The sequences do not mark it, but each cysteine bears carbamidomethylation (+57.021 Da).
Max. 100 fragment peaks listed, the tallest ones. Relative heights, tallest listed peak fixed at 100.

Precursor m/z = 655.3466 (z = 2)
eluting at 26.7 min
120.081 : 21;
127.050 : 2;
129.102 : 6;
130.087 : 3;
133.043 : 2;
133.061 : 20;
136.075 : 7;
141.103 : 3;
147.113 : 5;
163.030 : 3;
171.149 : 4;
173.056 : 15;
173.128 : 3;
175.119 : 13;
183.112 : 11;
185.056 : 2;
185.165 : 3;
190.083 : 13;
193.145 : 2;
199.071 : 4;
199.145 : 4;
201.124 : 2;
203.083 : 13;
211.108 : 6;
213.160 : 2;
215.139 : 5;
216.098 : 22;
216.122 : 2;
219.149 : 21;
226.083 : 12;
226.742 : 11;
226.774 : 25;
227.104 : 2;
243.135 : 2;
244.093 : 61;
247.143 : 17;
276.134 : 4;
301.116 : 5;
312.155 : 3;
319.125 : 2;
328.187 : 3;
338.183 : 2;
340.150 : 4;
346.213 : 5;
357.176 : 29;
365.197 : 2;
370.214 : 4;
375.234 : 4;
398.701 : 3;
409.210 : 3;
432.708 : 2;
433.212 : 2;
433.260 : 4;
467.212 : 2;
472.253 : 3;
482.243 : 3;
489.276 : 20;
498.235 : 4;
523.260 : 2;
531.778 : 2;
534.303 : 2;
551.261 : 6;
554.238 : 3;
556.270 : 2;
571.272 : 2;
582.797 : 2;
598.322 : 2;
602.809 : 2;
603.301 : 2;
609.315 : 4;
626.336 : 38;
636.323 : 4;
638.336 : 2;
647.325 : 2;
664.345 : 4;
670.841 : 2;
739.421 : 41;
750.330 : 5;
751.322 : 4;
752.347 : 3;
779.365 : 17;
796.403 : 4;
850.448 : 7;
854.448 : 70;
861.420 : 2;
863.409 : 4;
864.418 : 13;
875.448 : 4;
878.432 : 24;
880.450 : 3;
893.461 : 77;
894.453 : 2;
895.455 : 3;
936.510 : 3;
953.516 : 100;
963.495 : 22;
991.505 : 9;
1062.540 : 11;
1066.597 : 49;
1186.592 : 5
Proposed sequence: NEIVDLHNSLR
P(correct): 0.99
PTMs: none; Formula: C55H92N18O19; Intensity explained: 49%; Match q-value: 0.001; Observed mass: 1308.679 Da; Termini: one end was not made by the enzyme; Order not shown by the fragments: S9-L10
Assignments: 173.13 [SL-CO internal] | 175.12 [y1] | 183.11 [SL-H2O internal] | 185.17 [IV-CO internal] | 201.12 [SL internal] | 213.16 [IV internal] | 215.14 [EI-CO internal] | 216.10 [a2] | 226.08 [b2-H2O] | 243.14 [EI internal] | 244.09 [b2] | 328.19 [IVD internal] | 340.15 [b3-NH3] | 357.18 [b3] | 370.21 [y6++] | 375.23 [y3] | 472.25 [y4-NH3] | 489.28 [y4] | 571.27 [b5] | 598.32 [y10++] | 609.32 [y5-NH3] | 626.34 [y5] | 739.42 [y6] | 854.45 [y7] | 953.52 [y8] | 1066.60 [y9]

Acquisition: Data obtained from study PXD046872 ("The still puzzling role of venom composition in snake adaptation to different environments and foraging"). Sample details: material: venom (pooled per species); extract: in-solution tryptic digest (FASP); setting: wild-caught, Amazon rainforest. Peptides were generated by digestion with trypsin. Mass spectrometer used: Orbitrap Exploris 480.